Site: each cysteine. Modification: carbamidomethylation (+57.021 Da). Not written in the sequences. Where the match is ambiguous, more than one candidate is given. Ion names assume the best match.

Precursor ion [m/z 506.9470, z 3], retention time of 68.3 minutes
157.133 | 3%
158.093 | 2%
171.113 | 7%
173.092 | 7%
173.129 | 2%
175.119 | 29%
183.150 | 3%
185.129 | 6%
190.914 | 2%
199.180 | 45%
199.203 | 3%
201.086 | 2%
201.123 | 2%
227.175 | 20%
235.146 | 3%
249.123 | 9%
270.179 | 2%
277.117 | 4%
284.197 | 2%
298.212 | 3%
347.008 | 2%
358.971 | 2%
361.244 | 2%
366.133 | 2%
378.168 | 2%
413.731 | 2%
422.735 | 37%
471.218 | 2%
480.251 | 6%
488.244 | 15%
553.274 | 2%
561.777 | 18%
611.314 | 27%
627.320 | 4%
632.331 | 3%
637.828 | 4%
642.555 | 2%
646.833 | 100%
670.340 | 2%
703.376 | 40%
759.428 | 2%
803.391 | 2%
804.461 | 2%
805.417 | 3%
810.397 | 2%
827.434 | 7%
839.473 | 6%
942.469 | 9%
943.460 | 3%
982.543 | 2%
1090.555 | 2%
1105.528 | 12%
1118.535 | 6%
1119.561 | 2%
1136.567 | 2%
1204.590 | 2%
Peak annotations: 175.119 -> y1 +R; 488.244 -> y4 +PSE; 422.735 -> y7(2+) +SLR; 480.251 -> y8(2+) +D; 561.777 -> y9(2+) +Y; 611.314 -> y10(2+) +V; 646.833 -> y11(2+) +A; 703.376 -> y12(2+) +L; 227.175 -> b2 +IL; 298.212 -> b3 +A; 158.093 -> y1-NH3; 471.218 -> y4-NH3; 627.320 -> y5-NH3; 827.434 -> y7-NH3; 413.731 -> y7-H2O(2+); 942.469 -> y8-NH3; 1105.528 -> y9-NH3; 1204.590 -> y10-NH3; 637.828 -> y11-H2O(2+); 199.180 -> a2; 157.133 -> LA-CO internal; 171.113 -> AV internal; 173.129 -> SL-CO internal; 185.129 -> LA internal; 201.123 -> SL internal; 284.197 -> LAV internal; 378.168 -> VYD internal
Best match: ILAVYDSLRPSER (secure)
Formula: C67H111N19O21 | Error: -0.7 ppm | Explained intensity: 83% | Bonds covered: 8 of 12 | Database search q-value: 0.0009 | Protein match: Transcriptional regulator, RpiR family (yebK, Q1LPJ6) | Precursor neutral mass: 1517.819 Da | Residues whose order the peaks leave open: S7-R9, P10-E12

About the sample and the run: The sample under study is from Cupriavidus metallidurans CH34. Conditions of this sample: medium: Tris-buffered mineral salt medium with sodium gluconate. Peptides were produced with trypsin as the protease. Precursors were fragmented using HCD; instrument: Orbitrap Exploris 480.